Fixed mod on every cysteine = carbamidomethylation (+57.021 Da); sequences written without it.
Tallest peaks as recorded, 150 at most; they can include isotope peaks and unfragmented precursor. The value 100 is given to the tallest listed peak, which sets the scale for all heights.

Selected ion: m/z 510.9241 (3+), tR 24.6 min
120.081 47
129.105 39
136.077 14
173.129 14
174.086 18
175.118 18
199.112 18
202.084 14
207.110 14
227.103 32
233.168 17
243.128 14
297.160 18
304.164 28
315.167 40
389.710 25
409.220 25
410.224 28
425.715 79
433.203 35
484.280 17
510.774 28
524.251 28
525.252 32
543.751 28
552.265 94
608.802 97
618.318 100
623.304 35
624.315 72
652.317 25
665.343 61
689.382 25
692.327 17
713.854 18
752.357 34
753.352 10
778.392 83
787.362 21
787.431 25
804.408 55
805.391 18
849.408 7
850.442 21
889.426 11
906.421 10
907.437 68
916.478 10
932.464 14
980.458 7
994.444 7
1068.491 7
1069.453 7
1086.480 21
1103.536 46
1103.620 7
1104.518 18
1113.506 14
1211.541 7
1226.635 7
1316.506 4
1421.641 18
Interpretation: NSLIGNQWGKEER (confident)
Modified residues: none; Calculated monoisotopic mass: 1529.7587 Da; Error: -5.3 ppm; Backbone bonds with an ion: 9 of 12; Protein: Galectin (lgals3b, A0A8C2CKZ7); Taxon: Cyprinus carpio; Precursor neutral mass: 1529.750 Da; Residues whose order the peaks leave open: N1-S2, G5-N6, G9-K10
Marked peaks:
a2 174.086
y1 175.118
b2 202.084
b3-H2O 297.160
y2 304.164
b3 315.167
y3 433.203
y9-NH3^2 543.751
y9^2 552.265
y10^2 608.802
y5 618.318
y11^2 665.343
y6-NH3 787.362
y6 804.408
y7 932.464
y9-NH3 1086.480
y9 1103.536
Likely interfering peptide: LGPEVDAYR, 2+, precursor 510.26. Ions: y3 409.220, y4 524.251, y6 752.357, y7 849.408

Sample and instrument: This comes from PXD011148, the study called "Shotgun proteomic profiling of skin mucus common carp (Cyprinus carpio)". Source organism: Cyprinus carpio. Recorded for this sample: material: skin mucus; treatment: Ichthyophthirius multifiliis exposure by cohabitation; time: 9 days post-exposure; group: exposed 9 days. Protein digestion was performed with trypsin. Note that the instrument was TripleTOF 5600.